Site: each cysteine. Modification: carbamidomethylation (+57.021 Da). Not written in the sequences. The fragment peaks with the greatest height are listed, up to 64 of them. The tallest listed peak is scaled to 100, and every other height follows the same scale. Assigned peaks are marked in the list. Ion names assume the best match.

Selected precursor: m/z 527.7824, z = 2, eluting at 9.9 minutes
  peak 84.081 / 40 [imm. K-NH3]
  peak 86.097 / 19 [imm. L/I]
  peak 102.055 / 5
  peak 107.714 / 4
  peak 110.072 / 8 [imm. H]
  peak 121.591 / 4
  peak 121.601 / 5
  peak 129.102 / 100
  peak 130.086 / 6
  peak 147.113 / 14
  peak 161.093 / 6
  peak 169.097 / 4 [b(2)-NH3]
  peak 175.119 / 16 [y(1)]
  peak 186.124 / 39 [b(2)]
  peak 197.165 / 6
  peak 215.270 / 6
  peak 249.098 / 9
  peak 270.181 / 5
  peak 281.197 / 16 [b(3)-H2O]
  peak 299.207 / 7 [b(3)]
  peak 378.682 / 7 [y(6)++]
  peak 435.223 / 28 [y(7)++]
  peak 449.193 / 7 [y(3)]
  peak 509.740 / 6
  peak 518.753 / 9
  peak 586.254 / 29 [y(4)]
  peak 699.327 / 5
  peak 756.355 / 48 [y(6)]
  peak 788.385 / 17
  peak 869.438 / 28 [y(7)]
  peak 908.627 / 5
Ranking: {"GKIGLHNCR": 0.99}
PTMs: only the fixed ones
Formula: C43H75N17O12S
Monoisotopic mass: 1053.5502 Da
Precursor mass error: +0.1 ppm
Matched intensity: 58%
Bonds covered: 5 of 8
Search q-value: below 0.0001
Measured neutral mass: 1053.550 Da
Residues the ladder does not order: G1-K2, G4-L5, N7-C8

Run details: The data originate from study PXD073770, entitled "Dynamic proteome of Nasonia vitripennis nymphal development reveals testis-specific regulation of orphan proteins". The specimen is from Nasonia vitripennis. Proteins were cut into peptides with trypsin. The measurements were made on Q Exactive HF.